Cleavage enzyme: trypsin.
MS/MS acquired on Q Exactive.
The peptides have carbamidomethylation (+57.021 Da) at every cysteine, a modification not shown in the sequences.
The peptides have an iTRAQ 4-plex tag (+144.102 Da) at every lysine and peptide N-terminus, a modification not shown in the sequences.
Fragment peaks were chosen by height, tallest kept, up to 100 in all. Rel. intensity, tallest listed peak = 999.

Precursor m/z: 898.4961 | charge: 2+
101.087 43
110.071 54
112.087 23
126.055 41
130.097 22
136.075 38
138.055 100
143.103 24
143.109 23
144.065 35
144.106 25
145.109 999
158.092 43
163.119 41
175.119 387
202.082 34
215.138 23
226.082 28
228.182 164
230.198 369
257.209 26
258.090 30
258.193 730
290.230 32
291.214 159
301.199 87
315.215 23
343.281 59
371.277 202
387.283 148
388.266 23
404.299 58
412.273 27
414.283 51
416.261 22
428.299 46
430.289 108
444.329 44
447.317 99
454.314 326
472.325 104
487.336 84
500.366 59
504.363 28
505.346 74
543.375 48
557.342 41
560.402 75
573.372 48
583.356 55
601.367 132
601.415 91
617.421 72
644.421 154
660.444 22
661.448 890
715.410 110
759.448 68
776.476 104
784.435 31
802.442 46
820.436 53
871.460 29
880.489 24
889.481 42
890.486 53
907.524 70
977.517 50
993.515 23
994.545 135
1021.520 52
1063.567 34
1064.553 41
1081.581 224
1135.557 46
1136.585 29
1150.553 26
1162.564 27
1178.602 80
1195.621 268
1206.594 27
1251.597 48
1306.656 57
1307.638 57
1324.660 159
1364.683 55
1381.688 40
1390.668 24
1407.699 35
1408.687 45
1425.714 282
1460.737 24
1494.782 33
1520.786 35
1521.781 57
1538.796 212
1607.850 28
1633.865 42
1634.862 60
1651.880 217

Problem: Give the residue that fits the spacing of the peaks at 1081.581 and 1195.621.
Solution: The separation is 114.040, consistent with asparagine (N) at residue mass 114.043.

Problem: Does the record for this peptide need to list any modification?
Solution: No, none.

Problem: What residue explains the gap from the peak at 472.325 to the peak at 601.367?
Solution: That is a gap of 129.042, so it matches glutamate (E) (residue mass 129.043).

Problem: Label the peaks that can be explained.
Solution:
- y1, 175.119
- y2, 447.317
- y3, 560.402
- y4, 661.448
- y5, 776.476
- y6, 907.524
- y7, 994.545
- y8, 1081.581
- y9, 1195.621
- y10, 1324.660
- y11, 1425.714
- y12, 1538.796
- b1, 258.193
- b2, 371.277
- b3, 472.325
- b4, 601.367
- b5, 715.410
- b6, 802.442
- b7, 889.481
- y1-NH3, 158.092
- y2-NH3, 430.289
- y3-NH3, 543.375
- y4-NH3, 644.421
- y5-NH3, 759.448
- y6-NH3, 890.486
- y7-NH3, 977.517
- y8-H2O, 1063.567
- y8-NH3, 1064.553
- y9-NH3, 1178.602
- y10-H2O, 1306.656
- y10-NH3, 1307.638
- y11-H2O, 1407.699
- y11-NH3, 1408.687
- y12-H2O, 1520.786
- y12-NH3, 1521.781
- b3-H2O, 454.314
- b4-H2O, 583.356
- b6-H2O, 784.435
- b7-H2O, 871.460
- a1, 230.198
- a2, 343.281
- a3, 444.329
- a4, 573.372
- int(NS), 202.082
- int(LT), 215.138
- int(TLK), 487.336
- immonium R-NH3, 112.087
- tag ion, 145.109

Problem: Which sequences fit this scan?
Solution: LLTENSSMDTLKR - 0.99

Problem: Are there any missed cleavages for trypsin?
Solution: Cleavage did not occur after K12; the total is 1.

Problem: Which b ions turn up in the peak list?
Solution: b1, b2, b3, b4, b5, b6 and b7.

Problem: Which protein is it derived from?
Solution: Tektin-5 (Tekt5, G5E8A8), residues 163 to 175.